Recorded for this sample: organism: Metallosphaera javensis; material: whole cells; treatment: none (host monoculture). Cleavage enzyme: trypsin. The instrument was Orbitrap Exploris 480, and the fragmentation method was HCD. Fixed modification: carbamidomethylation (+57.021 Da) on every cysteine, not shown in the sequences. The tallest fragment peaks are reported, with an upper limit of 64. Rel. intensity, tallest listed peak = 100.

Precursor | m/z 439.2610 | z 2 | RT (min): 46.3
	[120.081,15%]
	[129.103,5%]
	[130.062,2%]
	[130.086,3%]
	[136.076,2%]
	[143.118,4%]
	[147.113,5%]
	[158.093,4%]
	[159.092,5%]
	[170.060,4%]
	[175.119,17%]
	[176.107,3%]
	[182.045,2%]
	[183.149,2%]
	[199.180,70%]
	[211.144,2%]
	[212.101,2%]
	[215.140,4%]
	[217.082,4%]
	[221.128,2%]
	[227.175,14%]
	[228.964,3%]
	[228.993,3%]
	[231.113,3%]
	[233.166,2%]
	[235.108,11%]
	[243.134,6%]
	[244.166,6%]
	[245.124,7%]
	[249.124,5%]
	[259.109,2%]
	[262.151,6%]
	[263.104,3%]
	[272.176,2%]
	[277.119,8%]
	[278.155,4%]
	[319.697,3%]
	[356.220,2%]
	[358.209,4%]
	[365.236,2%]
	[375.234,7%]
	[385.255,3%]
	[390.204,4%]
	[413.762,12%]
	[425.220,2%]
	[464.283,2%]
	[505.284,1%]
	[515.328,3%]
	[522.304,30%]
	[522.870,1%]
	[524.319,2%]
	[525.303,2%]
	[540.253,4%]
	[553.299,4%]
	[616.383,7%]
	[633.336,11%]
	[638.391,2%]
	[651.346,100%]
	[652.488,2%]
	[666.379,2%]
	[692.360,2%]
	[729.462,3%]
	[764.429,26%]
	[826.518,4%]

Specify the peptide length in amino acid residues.
It has 7 residues.

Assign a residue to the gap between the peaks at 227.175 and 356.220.
The gap comes to 129.045. The residue that fits is glutamate (E), residue mass 129.043.

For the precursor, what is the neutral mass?
In daltons, 876.507, from (m/z − 1.00728) × 2.

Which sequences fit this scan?
1. IIEFLSR: almost certain, 99%

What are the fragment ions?
| m/z | ion |
|---|---|
| 120.081 | imm. F |
| 158.093 | y1-NH3 |
| 175.119 | y1 |
| 199.180 | a2 |
| 215.140 | int(IE-CO) |
| 227.175 | b2 |
| 243.134 | int(IE) |
| 245.124 | y2-NH3 |
| 249.124 | int(EF-CO) |
| 259.109 | int(EF-H2O) |
| 262.151 | y2 |
| 277.119 | int(EF) |
| 356.220 | b3 |
| 358.209 | y3-NH3 |
| 375.234 | y3 |
| 390.204 | int(IEF) |
| 522.304 | y4 |
| 633.336 | y5-H2O |
| 651.346 | y5 |
| 764.429 | y6 |

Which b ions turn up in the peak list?
b2 and b3.

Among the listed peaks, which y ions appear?
y1, y2, y3, y4, y5 and y6.

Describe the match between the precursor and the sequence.
Theoretical m/z 439.2607; mass error +0.6 ppm.